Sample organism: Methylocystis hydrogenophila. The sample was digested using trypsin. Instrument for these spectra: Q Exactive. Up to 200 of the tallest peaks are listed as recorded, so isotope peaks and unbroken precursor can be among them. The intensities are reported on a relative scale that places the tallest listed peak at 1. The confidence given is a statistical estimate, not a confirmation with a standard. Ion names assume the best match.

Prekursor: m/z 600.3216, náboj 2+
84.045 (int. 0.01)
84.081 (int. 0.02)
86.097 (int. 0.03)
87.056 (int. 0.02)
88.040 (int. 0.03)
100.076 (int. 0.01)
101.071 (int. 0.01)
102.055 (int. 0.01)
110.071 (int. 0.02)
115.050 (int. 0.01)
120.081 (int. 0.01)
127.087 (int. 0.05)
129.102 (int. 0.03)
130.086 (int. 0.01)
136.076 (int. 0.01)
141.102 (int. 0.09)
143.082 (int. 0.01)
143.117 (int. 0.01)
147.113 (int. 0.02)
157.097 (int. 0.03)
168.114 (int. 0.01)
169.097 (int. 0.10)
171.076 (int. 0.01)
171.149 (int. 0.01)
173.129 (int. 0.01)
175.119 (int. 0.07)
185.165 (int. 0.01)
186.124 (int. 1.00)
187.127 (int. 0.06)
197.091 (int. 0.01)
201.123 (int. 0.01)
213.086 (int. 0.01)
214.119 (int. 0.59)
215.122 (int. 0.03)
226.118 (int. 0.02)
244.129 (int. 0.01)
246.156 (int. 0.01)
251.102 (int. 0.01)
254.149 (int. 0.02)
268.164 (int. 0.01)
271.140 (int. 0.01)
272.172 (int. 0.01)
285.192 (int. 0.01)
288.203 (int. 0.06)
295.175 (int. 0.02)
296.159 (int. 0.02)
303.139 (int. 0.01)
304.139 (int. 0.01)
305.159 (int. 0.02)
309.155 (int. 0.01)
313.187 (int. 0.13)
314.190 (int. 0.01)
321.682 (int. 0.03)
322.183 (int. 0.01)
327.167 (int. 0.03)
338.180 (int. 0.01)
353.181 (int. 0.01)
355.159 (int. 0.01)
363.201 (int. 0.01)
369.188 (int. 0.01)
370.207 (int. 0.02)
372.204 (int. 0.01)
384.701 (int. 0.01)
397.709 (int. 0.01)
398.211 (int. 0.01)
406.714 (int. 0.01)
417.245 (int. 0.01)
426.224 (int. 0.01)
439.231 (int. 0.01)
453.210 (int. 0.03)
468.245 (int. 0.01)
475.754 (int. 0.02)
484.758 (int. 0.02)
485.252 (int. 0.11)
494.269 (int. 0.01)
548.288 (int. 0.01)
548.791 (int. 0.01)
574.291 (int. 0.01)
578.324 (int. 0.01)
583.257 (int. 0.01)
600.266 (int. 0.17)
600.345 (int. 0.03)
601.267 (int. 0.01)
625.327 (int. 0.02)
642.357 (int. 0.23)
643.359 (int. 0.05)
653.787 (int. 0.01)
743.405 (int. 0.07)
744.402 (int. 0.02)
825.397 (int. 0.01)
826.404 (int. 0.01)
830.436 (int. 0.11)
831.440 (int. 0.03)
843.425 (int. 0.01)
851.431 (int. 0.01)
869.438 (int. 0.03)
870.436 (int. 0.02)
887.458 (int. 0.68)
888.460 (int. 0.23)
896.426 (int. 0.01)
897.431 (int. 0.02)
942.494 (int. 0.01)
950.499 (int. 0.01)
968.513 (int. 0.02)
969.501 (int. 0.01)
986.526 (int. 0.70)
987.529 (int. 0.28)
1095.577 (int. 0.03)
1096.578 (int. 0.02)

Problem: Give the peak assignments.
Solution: 175.12 = y1+, 288.20 = y2+, 417.25 = y3+, 642.36 = y5+, 321.68 = y5++, 743.41 = y6+, 372.20 = y6++, 830.44 = y7+, 887.46 = y8+, 986.53 = y9+, 214.12 = b2+, 313.19 = b3+, 370.21 = b4+, 625.33 = y5-NH3+, 363.20 = y6-H2O++, 406.71 = y7-H2O++, 968.51 = y9-H2O+, 969.50 = y9-NH3+, 484.76 = y9-H2O++, 485.25 = y9-NH3++, 197.09 = b2-NH3+, 295.18 = b3-H2O+, 296.16 = b3-NH3+, 353.18 = b4-NH3+, 439.23 = b5-H2O+, 87.06 = a1+, 186.12 = a2+, 285.19 = a3+, 129.10 = internal VG-CO, 157.10 = internal VG, 226.12 = internal PQ, 244.13 = internal VGS, 309.16 = internal TPQ-H2O, 327.17 = internal TPQ, 355.16 = internal PQE, 468.25 = internal PQEL, 84.05 = immonium E-H2O, 86.10 = immonium L/I, 101.07 = immonium Q, 102.06 = immonium E, 187.13 = a2+ iso1, 215.12 = b2+ iso1, 314.19 = b3+ iso1, 322.18 = y5++ iso1, 643.36 = y5+ iso1, 744.40 = y6+ iso1, 831.44 = y7+ iso1, 888.46 = y8+ iso1, 987.53 = y9+ iso1

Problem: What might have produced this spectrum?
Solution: NVVGSTPQELR - 99%